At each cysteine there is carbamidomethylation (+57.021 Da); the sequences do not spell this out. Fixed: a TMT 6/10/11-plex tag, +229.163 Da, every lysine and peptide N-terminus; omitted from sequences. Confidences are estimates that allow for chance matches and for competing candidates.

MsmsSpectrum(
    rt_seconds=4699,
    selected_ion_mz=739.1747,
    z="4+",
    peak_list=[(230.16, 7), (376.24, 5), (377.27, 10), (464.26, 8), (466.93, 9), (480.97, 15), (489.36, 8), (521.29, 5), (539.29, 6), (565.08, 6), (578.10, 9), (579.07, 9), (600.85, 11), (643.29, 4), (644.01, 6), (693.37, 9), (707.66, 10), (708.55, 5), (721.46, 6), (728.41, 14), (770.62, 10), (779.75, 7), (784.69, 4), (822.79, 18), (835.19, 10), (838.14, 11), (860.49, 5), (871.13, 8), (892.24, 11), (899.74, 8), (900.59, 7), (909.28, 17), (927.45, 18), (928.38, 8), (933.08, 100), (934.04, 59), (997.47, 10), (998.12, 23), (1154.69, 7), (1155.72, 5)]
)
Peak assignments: 376.24 (y1) | 480.97 (b4++ or y6++) | 489.36 (y2) | 578.10 (y8++) | 579.07 (b6++) | 600.85 (b11+++) | 643.29 (b7++) | 728.41 (y4-H2O) | 770.62 (y11++) | 784.69 (y16+++) | 822.79 (b10++ or b17+++) | 835.19 (y12++) | 838.14 (y17+++) | 871.13 (y18+++) | 899.74 (y13++) | 997.47 (y15++ or b13++) | 1154.69 (y8) | 1155.72 (y8 iso1)
ID: NVCKPVEETQRPPTLQEIK (prob. 0.99)
Formula: C121[13C]12H224N31[15N]3O38S
Theoretical neutral mass: 2952.6675 Da
Precursor error: +0.7 ppm
Matched intensity: 33%
Cleavages seen: 9 of 18
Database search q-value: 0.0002
Protein's organism: Homo sapiens
Neutral mass: 2952.670 Da

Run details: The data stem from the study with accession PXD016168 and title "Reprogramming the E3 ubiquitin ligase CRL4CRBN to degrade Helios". Source species: Homo sapiens. Sample details: run type: fraction series; strain: Jurkat; material: cells; health: T-cell acute lymphoblastic leukemia cell line; time: 4 hours; tmt channels: vehicle (DMSO) x3, ALV1 1 µM, ALV2 1 µM; fraction: 5. The digestion used trypsin. The fragmentation method was CID, and the measurements were made on Orbitrap Fusion Lumos. Fragment tolerance: 0.5 m/z.